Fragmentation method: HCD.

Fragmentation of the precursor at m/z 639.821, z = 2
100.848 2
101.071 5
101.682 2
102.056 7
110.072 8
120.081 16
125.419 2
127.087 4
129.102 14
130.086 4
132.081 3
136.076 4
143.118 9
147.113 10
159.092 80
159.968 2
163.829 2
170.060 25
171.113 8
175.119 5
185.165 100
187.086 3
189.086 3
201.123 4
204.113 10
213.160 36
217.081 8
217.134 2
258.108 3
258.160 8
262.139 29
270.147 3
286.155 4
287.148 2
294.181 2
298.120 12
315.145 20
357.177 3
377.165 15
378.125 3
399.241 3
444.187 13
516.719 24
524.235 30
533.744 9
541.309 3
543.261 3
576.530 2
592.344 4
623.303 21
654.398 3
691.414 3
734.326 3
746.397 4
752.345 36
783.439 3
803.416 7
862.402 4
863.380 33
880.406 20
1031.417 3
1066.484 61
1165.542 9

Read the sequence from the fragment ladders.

The precursor at m/z 639.821, charge 2+, has a neutral mass of 1277.627 Da.

y ions, from the C-terminus, starting at water plus a proton (19.018):
y1 147.113: +128.095 = K
y2 262.139: +115.026 = D
y3 377.165: +115.026 = D
y4 524.235: +147.070 = F
y5 623.303: +99.068 = V
y6 752.345: +129.042 = E
y7 880.406: +128.061 = Q
y8 1066.484: +186.078 = W
y9 1165.542: +99.058 = V
MH+ minus the last y ion: 113.09 = L/I

Take a proton (1.007) as the start and read the b series from the N-terminus:
b2 213.160: +212.153 = a gap (could be L/I + V, in either order)
b3 399.241: +186.081 = W

The matched peptide is IVWQEVFDDK, calculated mass 1277.629 Da. The steps do not tell L from I, so the letters chosen there are not shown by the ladders.

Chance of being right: 0.99
Explained peaks: 101.071 immonium Q, 102.056 immonium E, 120.081 immonium F, 129.102 y1-H2O, 130.086 y1-NH3, 147.113 y1, 159.092 immonium W, 185.165 a2, 213.160 b2, 258.108 int(QE), 258.160 int(VW-CO), 262.139 y2, 286.155 int(VW), 287.148 int(WQ-CO), 315.145 int(WQ), 357.177 int(QEV), 377.165 y3, 399.241 b3, 444.187 int(WQE), 524.235 y4, 533.744 y8++, 623.303 y5, 734.326 y6-H2O, 752.345 y6, 862.402 y7-H2O, 863.380 y7-NH3, 880.406 y7, 1066.484 y8, 1165.542 y9